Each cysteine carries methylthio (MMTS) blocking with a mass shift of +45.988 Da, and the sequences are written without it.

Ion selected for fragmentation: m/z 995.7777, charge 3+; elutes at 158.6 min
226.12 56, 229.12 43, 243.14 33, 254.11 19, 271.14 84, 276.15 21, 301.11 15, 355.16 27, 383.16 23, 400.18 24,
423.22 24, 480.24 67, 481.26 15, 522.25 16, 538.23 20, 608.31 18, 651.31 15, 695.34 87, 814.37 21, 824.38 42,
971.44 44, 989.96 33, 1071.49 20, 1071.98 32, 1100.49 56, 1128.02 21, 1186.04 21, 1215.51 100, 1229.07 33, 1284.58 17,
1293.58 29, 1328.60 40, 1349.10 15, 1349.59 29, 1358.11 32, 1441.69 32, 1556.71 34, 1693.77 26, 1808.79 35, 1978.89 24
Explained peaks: 276.15 is y(2), 423.22 is y(3), 480.24 is y(4), 608.31 is y(5), 695.34 is y(6), 824.38 is y(7), 971.44 is y(8), 1100.49 is y(9), 1215.51 is y(10), 1328.60 is y(11), 1441.69 is y(12), 1556.71 is y(13), 1693.77 is y(14), 1808.79 is y(15), 1978.89 is y(17), 989.96 is y(17)²⁺, 1071.49 is y(18)²⁺, 1128.02 is y(19)²⁺, 1229.07 is y(21)²⁺, 1293.58 is y(22)²⁺, 1358.11 is y(23)²⁺, 271.14 is b(3), 400.18 is b(4), 1284.58 is y(22)-H2O²⁺, 1349.10 is y(23)-H2O²⁺, 1349.59 is y(23)-NH3²⁺, 254.11 is b(3)-NH3, 383.16 is b(4)-NH3, 243.14 is a(3), 229.12 is int. VE, 1071.98 is y(18)²⁺ isotope
Top candidate: GNVEESDLYGIDHDLIDEFESQGFEK
Assignment confidence: firm, 99%
Formula: C130H189N31O50; Theoretical neutral mass: 2984.3200 Da; Mass error: -2.9 ppm; Matched intensity: 85%; Bonds covered: 20 of 25; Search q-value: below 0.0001; Protein match: Ubiquitin-conjugating enzyme E2 1 (UBC1, P21734); Precursor neutral mass: 2984.311 Da; Order not fixed by the main ion series: G1-V3, S6-D7, G10-I11, E25-K26

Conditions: Sample from Saccharomyces cerevisiae. The study tests an affinity resin built from a high-affinity ubiquitin-binding domain (OtUBD) for enriching ubiquitylated proteins from budding yeast lysates. One experiment compares OtUBD resin with a control resin under native and denaturing lysis. A second compares OtUBD-enriched ubiquitylomes of wild-type yeast with E3 ligase deletion strains (bre1Δ, pib1Δ) by label-free quantitation. The sample: material: whole cell lysate, affinity pulldown eluate; medium: YPD; time: mid-exponential phase. For digestion, trypsin was used. Instrument | Q Exactive.